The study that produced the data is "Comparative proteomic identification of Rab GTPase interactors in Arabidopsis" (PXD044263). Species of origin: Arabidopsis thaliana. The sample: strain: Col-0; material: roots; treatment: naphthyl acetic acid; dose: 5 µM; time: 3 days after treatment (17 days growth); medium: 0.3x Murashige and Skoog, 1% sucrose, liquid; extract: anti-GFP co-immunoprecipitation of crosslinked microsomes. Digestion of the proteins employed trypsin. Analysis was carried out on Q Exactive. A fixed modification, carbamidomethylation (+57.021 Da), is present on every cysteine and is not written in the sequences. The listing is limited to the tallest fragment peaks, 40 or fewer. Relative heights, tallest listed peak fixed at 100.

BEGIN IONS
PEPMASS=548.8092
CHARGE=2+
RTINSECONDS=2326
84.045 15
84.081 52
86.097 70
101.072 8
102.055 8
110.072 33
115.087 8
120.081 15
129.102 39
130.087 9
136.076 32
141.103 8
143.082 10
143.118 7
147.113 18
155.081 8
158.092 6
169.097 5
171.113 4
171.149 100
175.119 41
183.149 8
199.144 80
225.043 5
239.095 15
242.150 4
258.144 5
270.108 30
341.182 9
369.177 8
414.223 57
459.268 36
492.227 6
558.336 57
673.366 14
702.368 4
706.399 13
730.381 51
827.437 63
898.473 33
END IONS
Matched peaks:
175.12: y1 +R
459.27: y5
558.34: y6 +V
673.37: y7 +D
730.38: y8 +G
827.44: y9 +P
414.22: y9²⁺
898.47: y10 +A
199.14: b2 +VV
158.09: y1-NH3
171.15: a2
141.10: internal AP-CO
143.12: internal VA-CO
155.08: internal PG
169.10: internal AP
171.11: internal VA
270.11: internal PGD
369.18: internal PGDV
Ranking:
  VVAPGDVGAGVR 0.99
Mods: none
Chemical formula: C47H81N15O15
Calculated mass: 1095.6037 Da
Share of listed intensity explained: 61%
Order not shown by the fragments: G8-V11